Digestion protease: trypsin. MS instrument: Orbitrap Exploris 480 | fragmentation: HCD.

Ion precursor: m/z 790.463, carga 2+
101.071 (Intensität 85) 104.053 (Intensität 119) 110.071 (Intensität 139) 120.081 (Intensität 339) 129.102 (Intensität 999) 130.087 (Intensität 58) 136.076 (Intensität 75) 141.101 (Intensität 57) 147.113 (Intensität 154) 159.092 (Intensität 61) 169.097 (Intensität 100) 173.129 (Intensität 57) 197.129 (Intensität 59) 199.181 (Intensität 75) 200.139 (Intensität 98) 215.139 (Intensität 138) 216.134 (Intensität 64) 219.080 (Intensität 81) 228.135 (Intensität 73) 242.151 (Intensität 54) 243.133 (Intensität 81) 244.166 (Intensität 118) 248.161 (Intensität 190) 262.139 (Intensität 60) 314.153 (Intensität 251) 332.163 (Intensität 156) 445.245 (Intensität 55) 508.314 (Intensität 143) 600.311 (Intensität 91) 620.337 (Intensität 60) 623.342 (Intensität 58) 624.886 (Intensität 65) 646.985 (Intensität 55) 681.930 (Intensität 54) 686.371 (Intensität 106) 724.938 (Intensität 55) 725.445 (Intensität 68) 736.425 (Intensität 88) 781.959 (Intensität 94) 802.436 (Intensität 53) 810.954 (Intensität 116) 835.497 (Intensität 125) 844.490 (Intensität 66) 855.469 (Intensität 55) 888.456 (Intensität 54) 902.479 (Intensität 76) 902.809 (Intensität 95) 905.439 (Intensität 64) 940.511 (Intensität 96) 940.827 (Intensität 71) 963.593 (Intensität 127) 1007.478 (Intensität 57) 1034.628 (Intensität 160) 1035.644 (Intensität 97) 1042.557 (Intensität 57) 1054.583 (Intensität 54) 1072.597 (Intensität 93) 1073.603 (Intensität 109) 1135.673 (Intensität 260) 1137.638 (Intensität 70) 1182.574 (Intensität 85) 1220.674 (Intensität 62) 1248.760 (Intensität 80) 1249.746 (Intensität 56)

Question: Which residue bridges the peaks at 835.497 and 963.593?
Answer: Observed difference: 128.096. Matching residue: lysine (K). Residue mass: 128.095.

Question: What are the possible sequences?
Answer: MSLLTAKVLDFLTK - almost certain

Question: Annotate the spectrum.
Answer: 147.113 y1; 248.161 y2; 508.314 y4; 623.342 y5; 736.425 y6; 835.497 y7; 963.593 y8; 1034.628 y9; 1135.673 y10; 1248.760 y11; 624.886 y11^2; 724.938 y13^2; 219.080 b2; 332.163 b3; 445.245 b4; 844.490 b8; 1072.597 b10; 129.102 y1-H2O; 130.087 y1-NH3; 314.153 b3-H2O; 1054.583 b10-H2O; 781.959 precursor-NH3^2; 197.129 internal LT-H2O; 200.139 internal AK; 215.139 internal LT; 104.053 imm. M; 120.081 imm. F; 725.445 y13^2+i; 1073.603 b10+i

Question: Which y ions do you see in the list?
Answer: y1, y2, y4, y5, y6, y7, y8, y9, y10, y11 and y13.

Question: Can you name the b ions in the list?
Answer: b2, b3, b4, b8 and b10.